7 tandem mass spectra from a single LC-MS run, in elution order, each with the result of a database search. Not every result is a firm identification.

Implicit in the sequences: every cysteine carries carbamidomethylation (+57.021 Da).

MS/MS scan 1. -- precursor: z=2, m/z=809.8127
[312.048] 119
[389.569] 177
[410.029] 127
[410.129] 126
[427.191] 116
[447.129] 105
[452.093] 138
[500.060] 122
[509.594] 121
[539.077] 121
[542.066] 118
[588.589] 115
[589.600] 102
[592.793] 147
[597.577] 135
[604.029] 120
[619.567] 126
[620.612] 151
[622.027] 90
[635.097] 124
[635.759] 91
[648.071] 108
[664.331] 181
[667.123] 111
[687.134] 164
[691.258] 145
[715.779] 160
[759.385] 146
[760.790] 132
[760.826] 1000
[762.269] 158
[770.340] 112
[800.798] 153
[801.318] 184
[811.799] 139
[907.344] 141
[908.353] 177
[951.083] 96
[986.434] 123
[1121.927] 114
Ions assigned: none
Plausible peptides: unidentified

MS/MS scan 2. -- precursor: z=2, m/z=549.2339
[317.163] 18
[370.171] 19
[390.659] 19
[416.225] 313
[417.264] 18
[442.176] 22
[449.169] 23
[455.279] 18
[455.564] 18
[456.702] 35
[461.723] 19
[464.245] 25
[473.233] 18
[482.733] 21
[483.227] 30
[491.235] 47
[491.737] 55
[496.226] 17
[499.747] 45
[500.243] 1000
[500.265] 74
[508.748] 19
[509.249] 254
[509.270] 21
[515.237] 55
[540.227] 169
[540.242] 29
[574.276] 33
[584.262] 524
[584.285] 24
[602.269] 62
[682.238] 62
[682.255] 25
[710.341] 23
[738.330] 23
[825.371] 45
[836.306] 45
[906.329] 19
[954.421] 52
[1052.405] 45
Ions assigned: none
Plausible peptides: no peptide assigned

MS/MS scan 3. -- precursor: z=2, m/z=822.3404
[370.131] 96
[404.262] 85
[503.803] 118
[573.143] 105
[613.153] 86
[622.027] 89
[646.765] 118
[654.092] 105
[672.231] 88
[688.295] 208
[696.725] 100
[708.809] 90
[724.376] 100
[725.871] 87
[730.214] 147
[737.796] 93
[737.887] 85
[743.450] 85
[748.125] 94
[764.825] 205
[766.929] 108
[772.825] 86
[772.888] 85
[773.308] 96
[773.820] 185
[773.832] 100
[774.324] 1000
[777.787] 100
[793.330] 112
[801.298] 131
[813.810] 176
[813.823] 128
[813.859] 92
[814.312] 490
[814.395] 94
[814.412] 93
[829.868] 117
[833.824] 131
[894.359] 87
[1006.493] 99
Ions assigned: none
Plausible peptides: no peptide assigned

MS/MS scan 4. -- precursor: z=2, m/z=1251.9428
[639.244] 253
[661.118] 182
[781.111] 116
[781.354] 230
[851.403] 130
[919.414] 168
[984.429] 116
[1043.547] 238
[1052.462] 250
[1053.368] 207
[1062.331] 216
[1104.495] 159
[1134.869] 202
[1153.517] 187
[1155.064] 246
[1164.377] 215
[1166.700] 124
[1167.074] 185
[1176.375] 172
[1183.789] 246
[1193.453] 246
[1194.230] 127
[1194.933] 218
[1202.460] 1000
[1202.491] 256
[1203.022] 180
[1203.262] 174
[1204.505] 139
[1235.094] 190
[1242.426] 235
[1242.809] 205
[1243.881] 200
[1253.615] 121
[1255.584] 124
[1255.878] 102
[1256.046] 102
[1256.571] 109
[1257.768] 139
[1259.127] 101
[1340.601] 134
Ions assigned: none
Plausible peptides: unknown

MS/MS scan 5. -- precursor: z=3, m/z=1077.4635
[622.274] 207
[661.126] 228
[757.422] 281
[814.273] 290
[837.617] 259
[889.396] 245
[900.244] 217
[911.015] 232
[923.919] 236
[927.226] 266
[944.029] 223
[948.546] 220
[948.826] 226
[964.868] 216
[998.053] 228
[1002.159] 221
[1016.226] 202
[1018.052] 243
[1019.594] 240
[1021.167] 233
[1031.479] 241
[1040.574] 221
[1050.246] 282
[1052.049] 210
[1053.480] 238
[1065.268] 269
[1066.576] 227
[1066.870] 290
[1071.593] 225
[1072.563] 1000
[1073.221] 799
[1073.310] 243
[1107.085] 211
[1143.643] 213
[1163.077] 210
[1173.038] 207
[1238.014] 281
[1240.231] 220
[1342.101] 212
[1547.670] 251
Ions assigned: none
Plausible peptides: no reliable match

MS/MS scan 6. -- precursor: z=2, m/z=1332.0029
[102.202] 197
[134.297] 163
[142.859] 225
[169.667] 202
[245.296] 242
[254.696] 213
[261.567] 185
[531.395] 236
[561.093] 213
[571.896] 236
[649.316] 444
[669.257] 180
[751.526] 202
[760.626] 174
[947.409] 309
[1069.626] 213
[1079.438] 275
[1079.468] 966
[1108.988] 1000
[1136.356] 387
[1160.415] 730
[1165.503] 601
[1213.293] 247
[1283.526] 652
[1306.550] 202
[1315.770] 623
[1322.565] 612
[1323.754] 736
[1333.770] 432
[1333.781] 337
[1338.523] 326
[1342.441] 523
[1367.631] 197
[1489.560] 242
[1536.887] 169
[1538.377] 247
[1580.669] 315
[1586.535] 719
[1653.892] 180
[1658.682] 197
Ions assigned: none
Plausible peptides: no confident match

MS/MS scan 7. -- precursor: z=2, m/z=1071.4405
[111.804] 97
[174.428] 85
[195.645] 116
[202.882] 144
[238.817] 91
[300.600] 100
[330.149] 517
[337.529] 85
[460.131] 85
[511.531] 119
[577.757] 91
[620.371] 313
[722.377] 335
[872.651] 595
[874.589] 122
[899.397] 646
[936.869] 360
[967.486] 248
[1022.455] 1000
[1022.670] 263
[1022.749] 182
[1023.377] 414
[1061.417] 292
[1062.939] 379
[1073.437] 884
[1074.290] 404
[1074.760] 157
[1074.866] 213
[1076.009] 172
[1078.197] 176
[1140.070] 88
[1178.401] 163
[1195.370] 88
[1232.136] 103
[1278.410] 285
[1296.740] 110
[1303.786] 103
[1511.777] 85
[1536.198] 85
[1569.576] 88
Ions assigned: none
Plausible peptides: no confident match

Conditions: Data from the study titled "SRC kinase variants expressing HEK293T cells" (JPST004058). The sample was obtained from Homo sapiens. Sample conditions: strain: HEK293T; material: cell lysate; extract: TiO2 phosphopeptide enrichment. The digesting enzyme was trypsin.